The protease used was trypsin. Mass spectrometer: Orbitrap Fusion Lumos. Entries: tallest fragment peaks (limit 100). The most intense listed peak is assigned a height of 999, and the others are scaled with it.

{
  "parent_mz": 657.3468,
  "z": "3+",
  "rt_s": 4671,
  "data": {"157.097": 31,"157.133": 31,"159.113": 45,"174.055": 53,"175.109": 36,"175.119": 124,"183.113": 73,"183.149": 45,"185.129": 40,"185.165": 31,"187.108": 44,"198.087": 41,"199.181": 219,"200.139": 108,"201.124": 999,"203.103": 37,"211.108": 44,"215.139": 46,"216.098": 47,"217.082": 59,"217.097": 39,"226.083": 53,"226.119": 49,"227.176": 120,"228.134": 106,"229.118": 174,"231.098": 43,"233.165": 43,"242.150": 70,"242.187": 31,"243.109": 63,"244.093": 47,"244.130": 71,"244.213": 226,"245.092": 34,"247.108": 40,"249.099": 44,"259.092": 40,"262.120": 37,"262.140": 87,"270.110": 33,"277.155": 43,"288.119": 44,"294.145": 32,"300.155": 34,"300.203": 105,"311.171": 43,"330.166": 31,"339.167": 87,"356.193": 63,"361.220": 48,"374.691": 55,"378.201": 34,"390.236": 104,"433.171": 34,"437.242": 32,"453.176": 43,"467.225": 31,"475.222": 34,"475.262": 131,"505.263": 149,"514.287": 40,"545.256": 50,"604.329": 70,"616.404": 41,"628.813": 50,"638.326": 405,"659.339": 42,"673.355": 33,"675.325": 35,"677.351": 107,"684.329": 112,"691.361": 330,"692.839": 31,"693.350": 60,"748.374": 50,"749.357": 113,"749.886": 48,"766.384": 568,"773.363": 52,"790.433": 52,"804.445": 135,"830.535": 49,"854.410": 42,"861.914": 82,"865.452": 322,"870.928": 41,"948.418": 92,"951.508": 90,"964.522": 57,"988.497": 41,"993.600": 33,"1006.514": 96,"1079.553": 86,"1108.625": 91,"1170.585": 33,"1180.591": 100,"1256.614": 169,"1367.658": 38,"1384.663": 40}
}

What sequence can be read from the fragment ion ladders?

Precursor (3+) at m/z 657.3468: neutral mass 1969.019 Da.

y series (read from the C-terminus; start 19.018, water plus a proton):
y1 175.119: +156.101 = R
y3 361.220: +186.101 = possibly S + V
y4 475.262: +114.042 = N
y5 638.326: +163.064 = Y
y6 766.384: +128.058 = Q
y7 865.452: +99.068 = V
y8 964.522: +99.070 = V
y9 1079.553: +115.031 = D
y10 1180.591: +101.038 = T
How far from the last y ion to MH+? 789.43 = an open gap

b ions in order from the N-terminus, measured from a proton (1.007):
b2 227.176: +226.169 = perhaps L/I + L/I
b(n) 514.287: +287.111 = possibly T + W
b(n) 677.351: +163.064 = Y
b(n) 790.433: +113.082 = L/I
b(n) 1006.514: +216.081 = possibly D + T, or E + S

So far the sequence reads {226.169}{287.111}YLTDVVQYN{186.101}R, with masses in place of the unread parts. Any L could be I.

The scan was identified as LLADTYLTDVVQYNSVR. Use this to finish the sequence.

LL accounts for the 226.169 gap (calc. 226.168).
ADT accounts for the 287.111 gap (calc. 287.112).
SV accounts for the 186.101 gap (calc. 186.100).
Whole peptide: calculated 1969.016 Da, measured 1969.019.

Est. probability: 99%
Fragment annotation: y1 at 175.119 | y3 at 361.220 | y4 at 475.262 | y5 at 638.326 | y6 at 766.384 | y7 at 865.452 | y8 at 964.522 | y9 at 1079.553 | y10 at 1180.591 | b2 at 227.176 | b5 at 514.287 | b6 at 677.351 | b7 at 790.433 | b9 at 1006.514 | y6-18 at 748.374 | y6-17 at 749.357 | y6-18(2+) at 374.691 | b6-18 at 659.339 | b9-18 at 988.497 | a2 at 199.181 | internal-ADT-18 at 270.110 | internal-ADT at 288.119 | internal-LAD at 300.155 | internal-LTD at 330.166 | internal-TYL at 378.201
Apparently also in the isolation window: FNTEEEIDYTIDIIKK (3+, m/z 657.67): b2 at 262.120 | y5 at 616.404 | y7 at 830.535 | y8 at 993.600 | y9 at 1108.625